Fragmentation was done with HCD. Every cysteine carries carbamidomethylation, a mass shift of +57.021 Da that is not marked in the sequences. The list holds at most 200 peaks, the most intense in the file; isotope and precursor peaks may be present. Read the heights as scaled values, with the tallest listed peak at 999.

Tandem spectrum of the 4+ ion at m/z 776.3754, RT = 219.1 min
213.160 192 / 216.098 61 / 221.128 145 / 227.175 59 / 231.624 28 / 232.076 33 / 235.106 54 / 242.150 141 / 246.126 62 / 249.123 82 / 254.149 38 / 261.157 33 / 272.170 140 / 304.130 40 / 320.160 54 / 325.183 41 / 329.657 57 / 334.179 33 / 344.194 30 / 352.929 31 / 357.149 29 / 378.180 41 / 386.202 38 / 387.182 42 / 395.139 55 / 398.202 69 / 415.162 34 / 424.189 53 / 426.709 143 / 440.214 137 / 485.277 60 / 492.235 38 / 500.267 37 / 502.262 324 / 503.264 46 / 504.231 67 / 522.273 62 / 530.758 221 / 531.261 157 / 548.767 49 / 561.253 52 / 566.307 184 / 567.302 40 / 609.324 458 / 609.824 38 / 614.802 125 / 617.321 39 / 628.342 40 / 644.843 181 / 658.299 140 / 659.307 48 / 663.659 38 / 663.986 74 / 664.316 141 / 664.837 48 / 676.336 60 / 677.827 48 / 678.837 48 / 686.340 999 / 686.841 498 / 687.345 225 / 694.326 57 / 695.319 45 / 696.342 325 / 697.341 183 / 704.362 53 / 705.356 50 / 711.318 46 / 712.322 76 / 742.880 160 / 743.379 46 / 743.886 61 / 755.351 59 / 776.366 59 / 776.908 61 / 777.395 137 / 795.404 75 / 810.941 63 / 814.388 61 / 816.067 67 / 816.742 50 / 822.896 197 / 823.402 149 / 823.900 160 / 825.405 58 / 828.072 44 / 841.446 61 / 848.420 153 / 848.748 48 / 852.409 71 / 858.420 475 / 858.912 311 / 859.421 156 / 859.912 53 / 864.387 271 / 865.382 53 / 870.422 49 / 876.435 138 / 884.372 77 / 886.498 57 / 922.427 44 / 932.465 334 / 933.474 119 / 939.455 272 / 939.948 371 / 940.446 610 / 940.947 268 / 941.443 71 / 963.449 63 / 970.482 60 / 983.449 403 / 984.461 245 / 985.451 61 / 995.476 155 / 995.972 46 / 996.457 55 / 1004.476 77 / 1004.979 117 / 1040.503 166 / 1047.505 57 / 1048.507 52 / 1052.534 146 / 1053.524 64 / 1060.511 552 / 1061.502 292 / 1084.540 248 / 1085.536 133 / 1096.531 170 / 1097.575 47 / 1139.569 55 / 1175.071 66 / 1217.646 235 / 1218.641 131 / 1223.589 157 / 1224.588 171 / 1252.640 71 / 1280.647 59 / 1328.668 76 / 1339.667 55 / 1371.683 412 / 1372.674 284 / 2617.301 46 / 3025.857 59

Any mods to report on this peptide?
No, nothing to report.

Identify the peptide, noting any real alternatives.
  VLMCGPPPMIQYACLPNLDHVGHPTER (99%)

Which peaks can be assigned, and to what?
b2 = 213.160, internal AC = 232.076, internal YA = 235.106, internal IQ = 242.150, y5++ = 320.160, internal LPN = 325.183, b3 = 344.194, internal YAC = 395.139, y7++ = 398.202, internal PNLD = 440.214, y4 = 502.262, y4 13C = 503.264, b4 = 504.231, b5 = 561.253, b6 = 658.299, b6 13C = 659.307, internal PNLDHV = 676.336, y12-NH3++ = 677.827, y12++ = 686.340, y12++ 13C = 686.841, y12++ 13C2 = 687.345, y6 = 696.342, y6 13C = 697.341, y13++ = 742.880, y13++ 13C = 743.379, y13++ 13C2 = 743.886, b7 = 755.351, y7 = 795.404, y14-NH3++ = 814.388, y14++ = 822.896, y14++ 13C = 823.402, y14++ 13C2 = 823.900, b8 = 852.409, y15++ = 858.420, y8 = 932.465, y8 13C = 933.474, y16++ = 939.948, y16++ 13C = 940.446, y16++ 13C2 = 940.947, y16++ 13C3 = 941.443, b9 = 983.449, b9 13C = 984.461, y17-NH3++ = 995.476, y17-NH3++ 13C = 995.972, y9 = 1047.505, y9 13C = 1048.507, y18++ = 1060.511, b10 = 1096.531, b22-H2O++ = 1223.589, b11 = 1224.588, y12 = 1371.683